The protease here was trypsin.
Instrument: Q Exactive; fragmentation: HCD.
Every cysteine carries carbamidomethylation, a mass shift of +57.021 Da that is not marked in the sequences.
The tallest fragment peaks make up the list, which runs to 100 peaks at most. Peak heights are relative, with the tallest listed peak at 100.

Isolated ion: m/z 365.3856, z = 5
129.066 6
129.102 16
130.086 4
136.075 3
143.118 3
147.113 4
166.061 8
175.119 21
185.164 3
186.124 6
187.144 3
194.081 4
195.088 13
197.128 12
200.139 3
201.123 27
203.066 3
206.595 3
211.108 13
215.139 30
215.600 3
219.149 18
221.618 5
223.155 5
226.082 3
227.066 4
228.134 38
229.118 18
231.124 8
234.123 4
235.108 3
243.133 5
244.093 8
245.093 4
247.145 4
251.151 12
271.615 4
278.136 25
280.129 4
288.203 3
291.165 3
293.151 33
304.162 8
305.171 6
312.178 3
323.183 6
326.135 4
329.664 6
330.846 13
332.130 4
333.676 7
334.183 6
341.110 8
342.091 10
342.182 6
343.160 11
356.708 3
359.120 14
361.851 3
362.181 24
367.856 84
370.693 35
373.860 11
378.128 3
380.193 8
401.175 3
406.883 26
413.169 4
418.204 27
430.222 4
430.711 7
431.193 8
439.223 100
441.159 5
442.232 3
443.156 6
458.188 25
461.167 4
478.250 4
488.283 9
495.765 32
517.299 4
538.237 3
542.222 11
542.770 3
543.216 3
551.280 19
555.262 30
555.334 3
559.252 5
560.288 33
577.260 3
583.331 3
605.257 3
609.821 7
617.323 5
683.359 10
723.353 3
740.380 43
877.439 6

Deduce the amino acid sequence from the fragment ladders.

Precursor (5+) at m/z 365.3856: neutral mass 1821.892 Da.

The y-ion series, read from the C-terminus, with a start of 19.018 (water plus a proton):
y1 175.119: +156.101 = R
y2 304.162: +129.043 = E
y3 418.204: +114.042 = N
y4 555.262: +137.058 = H
y5 683.359: +128.097 = K
y6 740.380: +57.021 = G
y7 877.439: +137.059 = H
Final y -> MH+: 945.46 = a stretch that the mass alone does not identify

b series (read from the N-terminus; start 1.007, a proton):
b2 228.134: +227.127 = maybe A + R, or L/I + N, or Q + V; order not shown
b3 343.160: +115.026 = D
b4 458.188: +115.028 = D
b5 605.257: +147.069 = F

The complement of y 877.439 lies 341.21 from b 605.257: a stretch that the mass alone does not identify

Combined: <gap 227.127>DDF<gap 341.21>HGKHNER. These steps give only the mass of each gap.

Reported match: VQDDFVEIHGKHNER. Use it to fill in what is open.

The gap of 227.127 is VQ, calculated 227.127.
The gap of 341.21 is VEI, calculated 341.195.
The whole peptide comes to 1821.876 Da, against 1821.892 measured.

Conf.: confident, 99%
Fragment annotation: 439.22 is y7 2+ | 740.38 is y6 | 228.13 is b2 | 370.69 is y6 2+ | 560.29 is y9 2+ | 293.15 is y7 3+ | 495.77 is y8 2+ | 555.26 is y4 | 215.14 is internal EI-CO | 418.20 is y3 | 201.12 is internal VE-CO | 406.88 is y10 3+ | 458.19 is b4 | 278.14 is y4 2+ | 362.18 is y6-NH3 2+ | 175.12 is y1 | 551.28 is y9-H2O 2+ | 219.15 is internal FV-CO | 229.12 is internal VE | 359.12 is internal QDD | 211.11 is b2-NH3 | 195.09 is internal HG | 330.85 is y8 3+ | 251.15 is internal IH | 343.16 is b3 | 373.86 is y9 3+ | 683.36 is y5 | 304.16 is y2 | 244.09 is internal QD | 380.19 is internal EIH | 430.71 is y7-NH3 2+ | 609.82 is y10 2+ | 186.12 is internal GK | 342.18 is y5 2+ | 877.44 is y7 | 323.18 is internal HGK | 243.13 is internal EI | 441.16 is b4-NH3 | 223.16 is internal IH-CO | 247.15 is internal FV | 326.14 is b3-NH3 | 430.22 is y7-H2O 2+ | 378.13 is internal DDF | 401.18 is y3-NH3 | 577.26 is a5 | 605.26 is b5 | 200.14 is a2 | 538.24 is y4-NH3 | 723.35 is y6-NH3